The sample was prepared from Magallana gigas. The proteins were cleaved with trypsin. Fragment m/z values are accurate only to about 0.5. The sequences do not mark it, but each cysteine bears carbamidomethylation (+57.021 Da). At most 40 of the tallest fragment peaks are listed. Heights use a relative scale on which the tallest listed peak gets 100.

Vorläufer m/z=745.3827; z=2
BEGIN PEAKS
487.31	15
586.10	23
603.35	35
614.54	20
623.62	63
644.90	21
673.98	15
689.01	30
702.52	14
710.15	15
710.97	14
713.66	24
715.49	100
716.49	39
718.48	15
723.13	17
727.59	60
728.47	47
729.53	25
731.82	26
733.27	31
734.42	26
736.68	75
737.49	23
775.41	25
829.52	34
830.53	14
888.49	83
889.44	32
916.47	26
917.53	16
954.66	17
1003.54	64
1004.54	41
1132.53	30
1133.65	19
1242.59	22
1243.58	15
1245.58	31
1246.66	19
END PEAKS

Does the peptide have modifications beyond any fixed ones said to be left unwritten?
No, none.

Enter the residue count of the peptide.
Number of residues: 13.

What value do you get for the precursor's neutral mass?
Evaluating 2 × (m/z − 1.00728) gives 1488.751 Da.

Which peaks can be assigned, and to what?
- b4, 487.31
- y11²⁺, 623.62
- y12²⁺, 689.01
- y6, 715.49
- y6 iso1, 716.49
- precursor-H2O²⁺, 736.68
- b7, 775.41
- y7, 829.52
- y7 iso1, 830.53
- y8, 916.47
- y8 iso1, 917.53
- y9, 1003.54
- y9 iso1, 1004.54
- y10, 1132.53
- y10 iso1, 1133.65
- b11, 1242.59
- b11 iso1, 1243.58
- y11, 1245.58
- y11 iso1, 1246.66

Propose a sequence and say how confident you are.
LMLESSNPEQITK
Est. probability: 0.99